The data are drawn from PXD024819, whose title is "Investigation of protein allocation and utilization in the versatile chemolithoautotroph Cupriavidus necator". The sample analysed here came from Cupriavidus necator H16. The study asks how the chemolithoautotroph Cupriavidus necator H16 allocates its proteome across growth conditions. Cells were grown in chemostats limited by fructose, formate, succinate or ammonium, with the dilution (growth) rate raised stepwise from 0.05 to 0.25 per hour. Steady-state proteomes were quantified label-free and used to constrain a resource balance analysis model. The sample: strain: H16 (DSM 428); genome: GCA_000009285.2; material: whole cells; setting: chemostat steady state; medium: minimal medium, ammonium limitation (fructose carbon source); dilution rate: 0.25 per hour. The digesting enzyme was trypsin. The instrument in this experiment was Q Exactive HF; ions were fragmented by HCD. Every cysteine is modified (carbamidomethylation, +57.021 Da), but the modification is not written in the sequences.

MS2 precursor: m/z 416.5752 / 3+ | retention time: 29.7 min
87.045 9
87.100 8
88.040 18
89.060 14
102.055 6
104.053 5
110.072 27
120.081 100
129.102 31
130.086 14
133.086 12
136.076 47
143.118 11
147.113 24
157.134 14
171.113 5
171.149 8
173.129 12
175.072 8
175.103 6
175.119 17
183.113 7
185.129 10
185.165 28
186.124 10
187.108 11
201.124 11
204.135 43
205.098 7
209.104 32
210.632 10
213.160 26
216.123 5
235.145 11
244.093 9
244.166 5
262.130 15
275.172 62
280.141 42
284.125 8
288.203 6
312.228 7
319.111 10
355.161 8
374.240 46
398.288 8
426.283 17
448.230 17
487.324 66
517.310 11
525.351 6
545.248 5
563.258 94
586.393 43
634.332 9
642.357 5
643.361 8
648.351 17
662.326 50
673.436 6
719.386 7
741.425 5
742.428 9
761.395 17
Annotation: y1 = 147.113 | y2 = 204.135 | y3 = 275.172 | y4 = 374.240 | y5 = 487.324 | y5(2+) = 244.166 | y6 = 586.393 | b2 = 209.104 | b3 = 280.141 | b5 = 448.230 | b6 = 563.258 | b7 = 662.326 | b8 = 761.395 | y1-H2O = 129.102 | y1-NH3 = 130.086 | y2-H2O = 186.124 | y2-NH3 = 187.108 | b3-H2O = 262.130 | b6-H2O = 545.248 | a7 = 634.332 | internal VA-CO = 143.118 | internal VA = 171.113 | internal VL-CO = 185.165 | internal VL = 213.160 | internal PAD = 284.125 | internal VVL = 312.228 | internal APAD = 355.161 | imm. D = 88.040 | imm. H = 110.072
Putative peptide: HAAPADVVLVAGK [near certain]
Explained intensity: 63%
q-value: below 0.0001
Species: Cupriavidus necator